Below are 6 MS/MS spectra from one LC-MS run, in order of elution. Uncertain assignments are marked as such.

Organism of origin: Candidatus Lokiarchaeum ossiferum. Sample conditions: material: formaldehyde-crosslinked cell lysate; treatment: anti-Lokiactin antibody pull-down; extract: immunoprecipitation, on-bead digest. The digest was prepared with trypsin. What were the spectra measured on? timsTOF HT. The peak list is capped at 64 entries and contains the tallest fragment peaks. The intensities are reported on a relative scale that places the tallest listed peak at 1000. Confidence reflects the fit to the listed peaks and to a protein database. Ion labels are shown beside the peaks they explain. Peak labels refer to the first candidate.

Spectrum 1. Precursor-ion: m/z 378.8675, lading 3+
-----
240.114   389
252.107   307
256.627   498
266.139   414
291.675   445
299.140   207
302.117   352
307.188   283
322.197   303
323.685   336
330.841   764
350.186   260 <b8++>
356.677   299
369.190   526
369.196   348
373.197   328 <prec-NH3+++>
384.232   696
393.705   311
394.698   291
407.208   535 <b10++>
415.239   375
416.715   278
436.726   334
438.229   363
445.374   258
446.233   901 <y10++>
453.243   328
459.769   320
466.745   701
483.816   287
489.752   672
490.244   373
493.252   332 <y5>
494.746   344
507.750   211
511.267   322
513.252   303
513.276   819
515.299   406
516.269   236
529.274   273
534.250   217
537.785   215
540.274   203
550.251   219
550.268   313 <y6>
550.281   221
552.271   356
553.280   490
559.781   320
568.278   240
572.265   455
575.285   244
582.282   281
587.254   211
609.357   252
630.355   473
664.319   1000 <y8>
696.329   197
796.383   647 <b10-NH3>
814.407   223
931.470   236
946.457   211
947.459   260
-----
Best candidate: SRGR(+14.02)GGGGGGFR
Estimated probability: 75%
Other possibilities: SR(+14.02)GRGGGGGGFR 10%; something else 15%
The site of the modification is ambiguous.

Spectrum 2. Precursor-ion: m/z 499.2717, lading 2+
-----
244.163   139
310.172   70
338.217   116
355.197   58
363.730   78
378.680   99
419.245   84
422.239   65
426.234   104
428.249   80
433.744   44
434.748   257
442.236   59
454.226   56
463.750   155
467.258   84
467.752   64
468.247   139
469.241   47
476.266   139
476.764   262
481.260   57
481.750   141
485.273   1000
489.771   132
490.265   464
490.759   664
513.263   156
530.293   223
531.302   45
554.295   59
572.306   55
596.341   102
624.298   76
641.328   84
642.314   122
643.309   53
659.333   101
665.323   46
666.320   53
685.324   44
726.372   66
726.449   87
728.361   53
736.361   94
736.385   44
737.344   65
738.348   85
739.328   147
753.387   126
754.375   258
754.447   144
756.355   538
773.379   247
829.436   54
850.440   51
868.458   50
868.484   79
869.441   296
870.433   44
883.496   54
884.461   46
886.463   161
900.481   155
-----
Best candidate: not identified

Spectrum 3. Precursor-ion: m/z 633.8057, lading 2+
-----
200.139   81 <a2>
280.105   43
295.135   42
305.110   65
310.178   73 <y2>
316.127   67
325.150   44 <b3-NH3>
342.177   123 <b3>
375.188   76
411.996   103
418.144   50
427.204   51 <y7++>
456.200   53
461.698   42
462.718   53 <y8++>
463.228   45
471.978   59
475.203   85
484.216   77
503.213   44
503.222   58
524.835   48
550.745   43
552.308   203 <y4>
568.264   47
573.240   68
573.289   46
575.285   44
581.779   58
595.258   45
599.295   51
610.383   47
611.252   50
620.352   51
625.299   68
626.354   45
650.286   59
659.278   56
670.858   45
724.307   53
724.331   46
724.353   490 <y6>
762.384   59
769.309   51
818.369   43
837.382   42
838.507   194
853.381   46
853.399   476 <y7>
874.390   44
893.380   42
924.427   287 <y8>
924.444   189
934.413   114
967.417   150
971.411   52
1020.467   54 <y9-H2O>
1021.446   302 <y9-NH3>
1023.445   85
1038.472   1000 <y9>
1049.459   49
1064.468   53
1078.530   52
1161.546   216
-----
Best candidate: NINAEGDELYK at M+1
Estimated probability: 99%
Other possibilities: -

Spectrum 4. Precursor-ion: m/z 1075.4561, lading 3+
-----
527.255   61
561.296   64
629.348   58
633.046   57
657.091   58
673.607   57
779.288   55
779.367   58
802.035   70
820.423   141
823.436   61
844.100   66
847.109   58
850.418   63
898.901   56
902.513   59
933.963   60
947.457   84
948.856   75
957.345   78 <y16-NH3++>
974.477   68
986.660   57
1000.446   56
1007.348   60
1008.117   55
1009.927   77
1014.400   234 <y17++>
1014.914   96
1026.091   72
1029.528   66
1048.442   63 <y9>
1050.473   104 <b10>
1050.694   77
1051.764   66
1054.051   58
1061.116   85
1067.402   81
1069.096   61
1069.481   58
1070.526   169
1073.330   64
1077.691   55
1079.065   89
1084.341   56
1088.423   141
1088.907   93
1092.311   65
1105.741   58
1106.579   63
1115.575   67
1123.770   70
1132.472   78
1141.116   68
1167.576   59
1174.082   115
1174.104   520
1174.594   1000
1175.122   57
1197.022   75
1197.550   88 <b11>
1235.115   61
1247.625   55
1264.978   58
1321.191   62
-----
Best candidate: EHGQEIADVAFPC(+57.02)ITC(+57.02)GMC(+57.02)GAQC(+57.02)EN(+0.98)NVR
Estimated probability: 15%
Other possibilities: EHGQEIADVAFPC(+57.02)ITC(+57.02)GMC(+57.02)GAQC(+57.02)ENN(+0.98)VR 15%; EHGQEIADVAFPC(+57.02)ITC(+57.02)GMC(+57.02)GAQ(+0.98)C(+57.02)ENNVR 5%; something else 65%
The site of the modification is ambiguous.

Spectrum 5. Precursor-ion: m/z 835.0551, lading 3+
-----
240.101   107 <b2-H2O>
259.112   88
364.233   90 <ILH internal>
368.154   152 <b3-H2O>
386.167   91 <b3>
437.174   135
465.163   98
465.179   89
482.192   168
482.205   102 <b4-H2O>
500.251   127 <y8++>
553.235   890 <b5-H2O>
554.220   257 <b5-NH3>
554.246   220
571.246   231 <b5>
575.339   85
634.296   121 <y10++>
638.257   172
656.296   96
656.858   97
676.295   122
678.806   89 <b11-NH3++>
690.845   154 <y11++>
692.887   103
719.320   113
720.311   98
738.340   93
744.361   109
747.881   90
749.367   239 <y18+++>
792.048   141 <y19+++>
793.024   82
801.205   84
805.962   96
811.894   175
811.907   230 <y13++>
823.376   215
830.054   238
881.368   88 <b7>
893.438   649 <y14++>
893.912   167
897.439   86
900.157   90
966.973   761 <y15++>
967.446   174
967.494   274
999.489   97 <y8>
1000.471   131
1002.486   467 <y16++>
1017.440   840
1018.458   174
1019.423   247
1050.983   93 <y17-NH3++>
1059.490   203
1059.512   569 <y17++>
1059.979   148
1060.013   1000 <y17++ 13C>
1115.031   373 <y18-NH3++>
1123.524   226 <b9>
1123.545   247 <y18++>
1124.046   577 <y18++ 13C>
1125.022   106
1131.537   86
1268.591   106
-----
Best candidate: EQQNAFYEILHMPNLNEEQR
Estimated probability: 40%
Other possibilities: something else 60%

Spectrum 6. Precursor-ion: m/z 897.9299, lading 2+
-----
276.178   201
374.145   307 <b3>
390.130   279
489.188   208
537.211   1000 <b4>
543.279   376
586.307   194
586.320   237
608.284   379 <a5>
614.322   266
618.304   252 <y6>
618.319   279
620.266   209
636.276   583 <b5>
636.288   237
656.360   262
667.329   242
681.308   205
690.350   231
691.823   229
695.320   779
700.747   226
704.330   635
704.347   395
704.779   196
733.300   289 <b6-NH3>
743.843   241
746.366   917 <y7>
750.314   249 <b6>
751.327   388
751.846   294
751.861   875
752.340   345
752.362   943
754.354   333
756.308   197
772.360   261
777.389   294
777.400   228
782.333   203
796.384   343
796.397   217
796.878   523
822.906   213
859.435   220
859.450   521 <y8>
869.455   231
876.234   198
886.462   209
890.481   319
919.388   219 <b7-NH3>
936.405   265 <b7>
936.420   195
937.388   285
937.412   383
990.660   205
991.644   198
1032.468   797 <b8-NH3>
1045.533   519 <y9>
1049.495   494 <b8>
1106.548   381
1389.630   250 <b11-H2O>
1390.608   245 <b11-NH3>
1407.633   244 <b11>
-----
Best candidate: VC(+57.02)NYVNWIQQ(+0.98)TIAAN
Estimated probability: 60%
Other possibilities: VC(+57.02)NYVNWIQ(+0.98)QTIAAN 30%
The site of the modification is ambiguous.